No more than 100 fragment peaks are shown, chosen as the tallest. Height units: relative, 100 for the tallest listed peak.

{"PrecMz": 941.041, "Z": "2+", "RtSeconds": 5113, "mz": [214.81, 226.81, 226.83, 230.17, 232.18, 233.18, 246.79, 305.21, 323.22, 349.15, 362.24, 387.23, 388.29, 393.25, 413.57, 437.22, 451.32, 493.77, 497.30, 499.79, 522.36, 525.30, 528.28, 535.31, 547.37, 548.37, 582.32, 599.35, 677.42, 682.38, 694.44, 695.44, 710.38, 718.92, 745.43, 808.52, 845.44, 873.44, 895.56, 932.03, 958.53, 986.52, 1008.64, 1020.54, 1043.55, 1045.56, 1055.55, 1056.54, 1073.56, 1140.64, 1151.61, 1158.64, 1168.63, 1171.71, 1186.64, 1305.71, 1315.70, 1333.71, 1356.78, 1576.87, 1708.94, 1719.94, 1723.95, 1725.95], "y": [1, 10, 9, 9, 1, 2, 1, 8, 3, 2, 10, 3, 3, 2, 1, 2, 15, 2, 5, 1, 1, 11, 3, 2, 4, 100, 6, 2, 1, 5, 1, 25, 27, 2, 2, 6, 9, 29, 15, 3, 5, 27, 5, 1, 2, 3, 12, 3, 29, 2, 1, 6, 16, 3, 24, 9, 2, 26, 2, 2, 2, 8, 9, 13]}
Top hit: (+304.21)-GYGQYLSLFPK(+304.21) (confidence 99%)
Modified residues: a TMTpro tag on the N-terminus and a TMTpro tag on K11
Molecular formula: C78[13C]14H139N15[15N]4O22
Monoisotopic mass: 1880.0693 Da
Explained intensity: 80%
Cleavages seen: 10 of 10
Precursor neutral mass: 1880.067 Da
Residues whose order the peaks leave open: none
What each peak is:
mz,ion
305.21,intact tag
349.15,int. YGQ
362.24,b1
451.32,y1
497.30,a2
525.30,b2
548.37,y2
582.32,b3
677.42,y3-H2O
682.38,a4
695.44,y3
710.38,b4
808.52,y4
845.44,a5
873.44,b5
895.56,y5
932.03,precursor-H2O^2
958.53,a6
986.52,b6
1008.64,y6
1045.56,a7
1055.55,b7-H2O
1056.54,b7-NH3
1073.56,b7
1158.64,a8
1168.63,b8-H2O
1171.71,y7
1186.64,b8
1305.71,a9
1315.70,b9-H2O
1333.71,b9
1356.78,y9

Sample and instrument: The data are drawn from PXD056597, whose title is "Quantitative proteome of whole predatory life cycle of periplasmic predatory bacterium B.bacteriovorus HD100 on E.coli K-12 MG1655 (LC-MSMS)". Organism of origin: Bdellovibrio bacteriovorus HD100. Sample details: strain: HD100 and K-12 MG1655; material: cell pellet; genotype: wild type; medium: Ca/HEPES buffer. The sample was digested using trypsin. Mass spectrometer: Orbitrap Fusion Lumos.